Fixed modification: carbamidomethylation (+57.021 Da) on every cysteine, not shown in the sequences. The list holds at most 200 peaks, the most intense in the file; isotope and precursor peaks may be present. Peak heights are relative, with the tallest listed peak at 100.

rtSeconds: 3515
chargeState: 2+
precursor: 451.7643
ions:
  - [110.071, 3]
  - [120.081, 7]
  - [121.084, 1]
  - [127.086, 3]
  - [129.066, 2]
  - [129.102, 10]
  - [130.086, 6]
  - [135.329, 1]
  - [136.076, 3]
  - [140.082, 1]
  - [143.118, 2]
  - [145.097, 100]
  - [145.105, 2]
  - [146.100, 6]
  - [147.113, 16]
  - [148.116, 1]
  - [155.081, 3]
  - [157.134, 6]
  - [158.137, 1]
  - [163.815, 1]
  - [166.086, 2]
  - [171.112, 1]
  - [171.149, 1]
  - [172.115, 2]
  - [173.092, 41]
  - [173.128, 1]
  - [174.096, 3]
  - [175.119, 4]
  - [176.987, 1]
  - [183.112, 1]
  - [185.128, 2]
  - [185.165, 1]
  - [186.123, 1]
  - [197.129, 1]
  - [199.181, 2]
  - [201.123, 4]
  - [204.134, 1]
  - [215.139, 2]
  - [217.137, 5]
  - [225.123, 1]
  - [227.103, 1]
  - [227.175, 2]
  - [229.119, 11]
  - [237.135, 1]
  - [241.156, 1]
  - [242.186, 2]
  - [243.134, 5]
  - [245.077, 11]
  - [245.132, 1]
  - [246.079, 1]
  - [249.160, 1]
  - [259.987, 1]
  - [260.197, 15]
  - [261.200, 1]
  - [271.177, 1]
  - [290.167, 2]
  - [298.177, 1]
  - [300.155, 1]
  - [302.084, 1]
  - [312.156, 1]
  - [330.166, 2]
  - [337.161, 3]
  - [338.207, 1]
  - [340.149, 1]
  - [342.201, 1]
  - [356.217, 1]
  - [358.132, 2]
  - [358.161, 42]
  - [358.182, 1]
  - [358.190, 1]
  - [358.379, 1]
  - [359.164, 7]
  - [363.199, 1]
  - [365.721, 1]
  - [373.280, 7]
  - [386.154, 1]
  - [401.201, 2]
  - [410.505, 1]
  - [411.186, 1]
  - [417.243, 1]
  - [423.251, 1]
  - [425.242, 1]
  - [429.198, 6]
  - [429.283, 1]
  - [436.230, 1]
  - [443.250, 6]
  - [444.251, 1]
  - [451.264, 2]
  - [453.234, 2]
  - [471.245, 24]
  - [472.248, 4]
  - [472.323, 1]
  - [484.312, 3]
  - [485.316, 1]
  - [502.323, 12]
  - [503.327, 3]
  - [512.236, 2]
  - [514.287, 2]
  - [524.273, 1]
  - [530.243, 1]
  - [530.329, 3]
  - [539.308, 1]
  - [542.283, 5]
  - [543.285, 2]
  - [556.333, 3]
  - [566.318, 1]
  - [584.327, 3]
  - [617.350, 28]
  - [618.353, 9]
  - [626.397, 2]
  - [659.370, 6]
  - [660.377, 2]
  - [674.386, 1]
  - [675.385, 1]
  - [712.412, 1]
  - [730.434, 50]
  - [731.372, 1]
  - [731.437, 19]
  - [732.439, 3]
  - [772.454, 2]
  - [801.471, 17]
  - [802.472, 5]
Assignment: TALDELIK, near certain, 99%
Molecular formula: C40H71N9O14; Error: +2.2 ppm; Bonds covered: 7 of 7; Precursor neutral mass: 901.514 Da; Order not fixed by the main ion series: none
Explained peaks:
145.097 a2
730.434 y6
358.161 int LDE
173.092 b2
617.350 y5
471.245 int LDEL
731.437 y6 iso1
801.471 y7
147.113 y1
260.197 y2
502.323 y4
245.077 int DE
229.119 int LD
129.102 y1-H2O
618.353 y5 iso1
373.280 y3
157.134 int AL-CO
130.086 y1-NH3
146.100 a2 iso1
443.250 prec-NH3++
429.198 int ALDE
802.472 y7 iso1
243.134 int EL
472.248 int LDEL iso1
201.123 int LD-CO
503.327 y4 iso1
155.081 b2-H2O
484.312 y4-H2O
732.439 y6 iso2
174.096 b2 iso1
185.128 int AL
401.201 b4
242.186 y2-H2O
215.139 int EL-CO
512.236 b5-H2O
227.175 int LI
199.181 int LI-CO
300.155 int ALD
261.200 y2 iso1
485.316 y4-H2O iso1
530.243 b5
246.079 int DE iso1
158.137 int AL-CO iso1
225.123 int EL-H2O
365.721 y6++
356.217 int ELI
338.207 int ELI-H2O
148.116 y1 iso1
340.149 int LDE-H2O

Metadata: The enzyme used for digestion was trypsin. The measurements used Orbitrap Exploris 480 as the mass spectrometer and HCD for fragmentation.